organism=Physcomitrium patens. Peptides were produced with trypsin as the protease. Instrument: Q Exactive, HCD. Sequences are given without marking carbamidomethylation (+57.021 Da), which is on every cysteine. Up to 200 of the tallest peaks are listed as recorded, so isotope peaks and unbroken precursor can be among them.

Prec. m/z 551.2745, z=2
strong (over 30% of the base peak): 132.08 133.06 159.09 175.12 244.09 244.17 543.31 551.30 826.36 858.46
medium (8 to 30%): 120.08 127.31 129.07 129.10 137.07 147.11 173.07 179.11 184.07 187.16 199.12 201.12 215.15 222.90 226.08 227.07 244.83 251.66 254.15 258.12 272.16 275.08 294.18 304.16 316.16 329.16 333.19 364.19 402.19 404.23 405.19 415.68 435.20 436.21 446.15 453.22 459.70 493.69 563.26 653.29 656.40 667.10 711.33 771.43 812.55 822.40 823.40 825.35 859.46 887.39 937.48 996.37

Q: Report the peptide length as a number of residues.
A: 10 residues long.

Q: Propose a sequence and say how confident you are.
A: DQSDIPTTPK, 99%

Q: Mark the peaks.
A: 129.10 y1-H2O | 147.11 y1 | 226.08 b2-H2O | 227.07 b2-NH3 | 244.09 b2 | 244.17 y2 | 272.16 y5(2+) | 446.15 b4 | 543.31 y5 | 656.40 y6 | 771.43 y7 | 858.46 y8 | 859.46 y8 iso1

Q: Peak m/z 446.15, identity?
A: m/z 446.15 is b4: the first 4 residues (DQSD), charge 1+.

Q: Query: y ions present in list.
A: y1, y2, y5, y6, y7 and y8.